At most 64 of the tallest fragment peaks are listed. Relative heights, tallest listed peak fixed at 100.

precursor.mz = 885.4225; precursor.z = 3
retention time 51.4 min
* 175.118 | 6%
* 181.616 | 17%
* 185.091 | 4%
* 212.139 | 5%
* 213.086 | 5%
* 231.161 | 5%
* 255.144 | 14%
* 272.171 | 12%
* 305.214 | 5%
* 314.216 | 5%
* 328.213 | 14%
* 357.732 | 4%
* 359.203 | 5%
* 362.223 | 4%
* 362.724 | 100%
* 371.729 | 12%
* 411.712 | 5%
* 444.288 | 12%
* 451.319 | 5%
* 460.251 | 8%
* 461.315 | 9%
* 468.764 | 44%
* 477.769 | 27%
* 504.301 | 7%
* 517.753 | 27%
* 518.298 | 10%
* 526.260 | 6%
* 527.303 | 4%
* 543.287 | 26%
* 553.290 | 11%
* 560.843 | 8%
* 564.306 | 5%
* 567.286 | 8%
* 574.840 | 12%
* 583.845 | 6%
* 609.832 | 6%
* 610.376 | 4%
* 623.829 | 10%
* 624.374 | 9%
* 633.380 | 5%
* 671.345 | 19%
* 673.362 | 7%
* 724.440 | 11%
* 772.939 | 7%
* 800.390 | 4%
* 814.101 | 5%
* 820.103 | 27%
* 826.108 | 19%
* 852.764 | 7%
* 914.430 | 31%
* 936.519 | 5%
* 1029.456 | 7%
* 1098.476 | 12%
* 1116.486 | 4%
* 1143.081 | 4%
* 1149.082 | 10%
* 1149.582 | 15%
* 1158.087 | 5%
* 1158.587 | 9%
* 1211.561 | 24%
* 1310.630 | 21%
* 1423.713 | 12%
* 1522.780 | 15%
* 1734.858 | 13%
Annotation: y1 +R 175.118 | y2 +P 272.171 | y3 +S 359.203 | y5 +PS 543.287 | y6 +Q 671.345 | y7 +E 800.390 | y8 +N 914.430 | y9 +D 1029.456 | b1 +(+304.21)-R 461.315 | b1++ 231.161 | b3++ +PP 328.213 | b4++ +S(+79.97) 411.712 | b6++ +PD 517.753 | b7++ +V 567.286 | b8++ +I 623.829 | b9++ +V 673.362 | y2-NH3 255.144 | y5-NH3 526.260 | y10-H3PO4 1098.476 | y11-H3PO4 1211.561 | y12-H3PO4 1310.630 | y13-H3PO4 1423.713 | y14-H3PO4 1522.780 | y16-H3PO4 1734.858 | b4-H3PO4 724.440 | b4-H3PO4++ 362.724 | b6-H3PO4 936.519 | b6-H3PO4++ 468.764 | b7-H3PO4++ 518.298 | b8-H3PO4++ 574.840 | b9-H3PO4++ 624.374 | precursor-H3PO4+++ 852.764 | internal PS 185.091 | internal PD 213.086 | intact tag 305.214
Likeliest peptide: (+304.21)-RPPS(+79.97)PDVIVLS(+79.97)DNEQPSSPR
How sure: 99%
Mods: a TMTpro tag on the N-terminus, phosphorylation on S4 and phosphorylation on S11 | Chemical formula: C101[13C]7H179N29[15N]2O42P2 | Precursor mass error: -0.7 ppm | Bond coverage: 15 of 19 | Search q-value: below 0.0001 | Observed mass: 2653.246 Da

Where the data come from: Source species: Homo sapiens. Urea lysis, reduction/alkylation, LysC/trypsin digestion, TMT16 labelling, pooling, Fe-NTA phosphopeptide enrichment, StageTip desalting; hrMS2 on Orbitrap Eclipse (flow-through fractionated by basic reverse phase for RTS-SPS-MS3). Experimental condition: strain: RPE1; material: cells; tmt mix: wild type and Cdh1 mutant, barasertib and untreated. The protein sample was treated with trypsin for digestion. Which instrument and fragmentation? Orbitrap Eclipse and HCD.